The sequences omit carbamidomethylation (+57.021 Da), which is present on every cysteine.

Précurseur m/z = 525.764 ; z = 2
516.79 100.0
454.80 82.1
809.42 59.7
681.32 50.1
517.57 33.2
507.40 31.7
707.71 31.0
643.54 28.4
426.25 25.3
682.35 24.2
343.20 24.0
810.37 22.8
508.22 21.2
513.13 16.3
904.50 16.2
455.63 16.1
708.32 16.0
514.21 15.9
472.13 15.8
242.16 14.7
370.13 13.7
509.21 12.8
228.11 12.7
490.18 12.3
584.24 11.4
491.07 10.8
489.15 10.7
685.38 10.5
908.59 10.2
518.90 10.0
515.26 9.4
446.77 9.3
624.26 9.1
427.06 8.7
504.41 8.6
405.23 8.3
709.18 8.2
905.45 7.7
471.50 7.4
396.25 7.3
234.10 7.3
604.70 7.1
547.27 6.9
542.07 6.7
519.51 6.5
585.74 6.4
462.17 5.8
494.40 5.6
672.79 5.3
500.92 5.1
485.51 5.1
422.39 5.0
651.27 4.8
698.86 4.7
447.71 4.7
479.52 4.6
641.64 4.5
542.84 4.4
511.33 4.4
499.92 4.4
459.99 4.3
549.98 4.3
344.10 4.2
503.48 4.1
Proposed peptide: AAVQGDSFQK (confidence 99%)
Formula: C45H71N13O16
Calculated mass: 1049.5142 Da
Matched intensity: 45%
From protein: HP domain-containing protein (KP509_23G079800, A0A8T2S3K6)
Precursor neutral mass: 1049.513 Da
Order not fixed by the main ion series: D6-S7, F8-Q9
Fragment annotation: 422.39 (y3) | 624.26 (y5) | 681.32 (y6) | 809.42 (y7) | 908.59 (y8) | 454.80 (y8++) | 490.18 (y9++) | 242.16 (b3) | 370.13 (b4) | 904.50 (b9) | 405.23 (y3-NH3 or y7++) | 516.79 (p-H2O++) | 682.35 (y6 iso1) | 810.37 (y7 iso1) | 905.45 (b9 iso1)

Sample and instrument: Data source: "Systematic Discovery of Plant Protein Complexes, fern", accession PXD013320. Sample source (organism): Ceratopteris richardii. Sample details: run type: fraction series; material: frond extract; extract: native extract, size exclusion chromatography. The digest was prepared with trypsin. Acquisition instrument: Orbitrap Fusion. Fragment m/z values are accurate only to about 0.5.